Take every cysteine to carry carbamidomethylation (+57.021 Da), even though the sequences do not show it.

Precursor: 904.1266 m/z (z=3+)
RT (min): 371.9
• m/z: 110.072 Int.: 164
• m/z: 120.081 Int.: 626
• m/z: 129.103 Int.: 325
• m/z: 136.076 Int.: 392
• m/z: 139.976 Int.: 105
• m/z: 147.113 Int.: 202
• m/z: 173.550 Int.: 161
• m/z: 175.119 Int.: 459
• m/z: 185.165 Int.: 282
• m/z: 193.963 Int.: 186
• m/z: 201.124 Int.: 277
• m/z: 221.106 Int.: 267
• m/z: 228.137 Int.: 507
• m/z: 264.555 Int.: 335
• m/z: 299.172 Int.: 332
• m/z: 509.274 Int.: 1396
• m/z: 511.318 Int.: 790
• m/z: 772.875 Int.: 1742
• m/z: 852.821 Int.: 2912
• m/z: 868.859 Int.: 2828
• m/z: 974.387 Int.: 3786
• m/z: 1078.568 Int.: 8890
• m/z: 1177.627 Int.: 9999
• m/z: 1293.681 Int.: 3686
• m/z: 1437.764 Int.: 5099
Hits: {"M(ox)HSLDTADSLSVFLVGLVHYAYQK": "90%"}
Mods: oxidation on M1
Formula: C123H188N30O37S
Precursor error: +4.0 ppm
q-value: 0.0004
Protein: Rhoptry neck protein RON3 (BN1205_064400, V4YW47)
Location: 972-995
Measured neutral mass: 2709.358 Da
Peaks accounted for:
• m/z: 110.072 Int.: 164 <immonium H>
• m/z: 120.081 Int.: 626 <immonium F>
• m/z: 129.103 Int.: 325 <y1-H2O>
• m/z: 136.076 Int.: 392 <immonium Y>
• m/z: 139.976 Int.: 105 <unassigned>
• m/z: 147.113 Int.: 202 <y1>
• m/z: 173.550 Int.: 161 <unassigned>
• m/z: 175.119 Int.: 459 <unassigned>
• m/z: 185.165 Int.: 282 <unassigned>
• m/z: 193.963 Int.: 186 <unassigned>
• m/z: 201.124 Int.: 277 <internal SL>
• m/z: 221.106 Int.: 267 <unassigned>
• m/z: 228.137 Int.: 507 <unassigned>
• m/z: 264.555 Int.: 335 <unassigned>
• m/z: 299.172 Int.: 332 <unassigned>
• m/z: 509.274 Int.: 1396 <y4>
• m/z: 511.318 Int.: 790 <unassigned>
• m/z: 772.875 Int.: 1742 <unassigned>
• m/z: 852.821 Int.: 2912 <unassigned>
• m/z: 868.859 Int.: 2828 <unassigned>
• m/z: 974.387 Int.: 3786 <b9>
• m/z: 1078.568 Int.: 8890 <y9>
• m/z: 1177.627 Int.: 9999 <y10>
• m/z: 1293.681 Int.: 3686 <unassigned>
• m/z: 1437.764 Int.: 5099 <y12>

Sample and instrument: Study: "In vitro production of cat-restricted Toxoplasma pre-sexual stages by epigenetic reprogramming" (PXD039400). The study covers Homo sapiens and Toxoplasma gondii RH. Recorded for this sample: strain: RH AP2XII-1 mAID / AP2XI-2 mAID; material: infected human foreskin fibroblast cells; genotype: AP2XII-1 and AP2XI-2 conditional double knockdown (auxin-inducible degron); treatment: indole-3-acetic acid (AP2 depletion); time: 48 h; medium: DMEM with 10% fetal bovine serum. Protease for the digest: trypsin. The spectra were recorded on Q Exactive HF.